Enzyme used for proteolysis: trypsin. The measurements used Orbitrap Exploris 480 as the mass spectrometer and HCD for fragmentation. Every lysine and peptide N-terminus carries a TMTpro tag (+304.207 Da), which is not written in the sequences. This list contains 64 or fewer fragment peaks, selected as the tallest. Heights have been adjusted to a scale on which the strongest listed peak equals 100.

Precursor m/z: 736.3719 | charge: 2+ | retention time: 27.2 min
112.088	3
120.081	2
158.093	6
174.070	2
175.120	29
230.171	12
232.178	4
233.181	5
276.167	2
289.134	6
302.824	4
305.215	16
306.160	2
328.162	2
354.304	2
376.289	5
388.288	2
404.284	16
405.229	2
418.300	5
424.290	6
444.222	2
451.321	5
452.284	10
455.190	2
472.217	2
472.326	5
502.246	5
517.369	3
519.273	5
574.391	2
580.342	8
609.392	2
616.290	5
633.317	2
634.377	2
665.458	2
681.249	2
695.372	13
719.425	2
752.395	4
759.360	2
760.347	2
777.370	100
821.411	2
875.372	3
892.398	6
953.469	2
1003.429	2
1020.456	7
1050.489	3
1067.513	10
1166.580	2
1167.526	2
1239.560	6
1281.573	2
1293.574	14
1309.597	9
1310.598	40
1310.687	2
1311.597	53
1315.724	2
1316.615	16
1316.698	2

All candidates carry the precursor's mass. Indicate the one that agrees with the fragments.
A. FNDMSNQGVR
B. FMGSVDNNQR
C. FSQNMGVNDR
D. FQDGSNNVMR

(D)

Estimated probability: 99%
Matched peaks: 175.120 y1 +R; 306.160 y2 +M; 405.229 y3 +V; 519.273 y4 +N; 633.317 y5 +N; 777.370 y7 +GS; 892.398 y8 +D; 1020.456 y9 +Q; 452.284 b1 +F; 580.342 b2 +Q; 695.372 b3 +D; 752.395 b4 +G; 953.469 b6 +SN; 1067.513 b7 +N; 1166.580 b8 +V; 158.093 y1-NH3; 289.134 y2-NH3; 502.246 y4-NH3; 616.290 y5-NH3; 759.360 y7-H2O; 760.347 y7-NH3; 875.372 y8-NH3; 1003.429 y9-NH3; 821.411 b5-H2O; 1050.489 b7-NH3; 424.290 a1; 328.162 int. NNV; 112.088 imm R-NH3; 120.081 imm F; 305.215 whole tag